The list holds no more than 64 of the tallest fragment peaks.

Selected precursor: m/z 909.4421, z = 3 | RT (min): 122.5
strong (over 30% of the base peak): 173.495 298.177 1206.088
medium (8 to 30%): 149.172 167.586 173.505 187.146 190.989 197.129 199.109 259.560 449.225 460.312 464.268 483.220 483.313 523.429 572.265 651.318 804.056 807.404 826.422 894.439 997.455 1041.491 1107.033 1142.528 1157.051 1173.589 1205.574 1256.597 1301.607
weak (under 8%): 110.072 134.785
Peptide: LTTPTYGDLN[Deamidated]HLVSATM[Oxidation]SGVTTC[Carboxymethyl]LR
Certainty: 60%
Competing matches: LTTPTYGDLNHLVSATM[Oxidation]SGVTTC[Carboxymethyl]LR isolated at M+1 (20%)
Either deamidation, or the instrument picked a heavier isotope.
Identified fragments for the leading candidate:
ion	m/z
y3	449.225
y5	651.318
y7	807.404
y8	894.439
y9	1041.491
y10	1142.528
y20++	1107.033
y22++	1206.088
y23++	1256.597
b2-H2O	197.129
b3-H2O	298.177
a2	187.146
int(TP)	199.109
immonium H	110.072

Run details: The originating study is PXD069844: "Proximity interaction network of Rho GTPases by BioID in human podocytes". Sample species: Homo sapiens. The peptides come from proteins digested with trypsin. Spectra were acquired on Orbitrap Fusion.